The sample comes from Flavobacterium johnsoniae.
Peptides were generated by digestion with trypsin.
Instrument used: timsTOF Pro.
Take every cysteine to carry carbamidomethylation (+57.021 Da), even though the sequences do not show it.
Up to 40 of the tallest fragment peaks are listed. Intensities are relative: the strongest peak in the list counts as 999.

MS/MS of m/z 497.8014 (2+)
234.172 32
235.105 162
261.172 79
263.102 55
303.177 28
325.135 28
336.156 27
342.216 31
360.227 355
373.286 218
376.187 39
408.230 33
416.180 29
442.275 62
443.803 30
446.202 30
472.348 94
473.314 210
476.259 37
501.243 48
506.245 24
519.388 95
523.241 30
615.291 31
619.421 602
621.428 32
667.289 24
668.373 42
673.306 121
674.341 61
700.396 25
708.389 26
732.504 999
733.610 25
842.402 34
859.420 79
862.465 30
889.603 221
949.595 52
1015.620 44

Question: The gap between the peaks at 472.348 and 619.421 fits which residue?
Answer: A difference of 147.073 is observed; it matches phenylalanine (F), residue mass 147.068.

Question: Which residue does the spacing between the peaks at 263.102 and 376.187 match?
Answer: Delta = 113.085; match: leucine or isoleucine (L/I) (residue mass 113.084).

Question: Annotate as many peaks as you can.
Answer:
y3 373.29
y4 472.35
y5 619.42
y6 732.50
b2 263.10
b3 376.19
a2 235.11
LFV internal 360.23
FLF internal 408.23
LFVL internal 473.31

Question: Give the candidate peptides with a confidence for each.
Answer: DFLFVLIK, 99%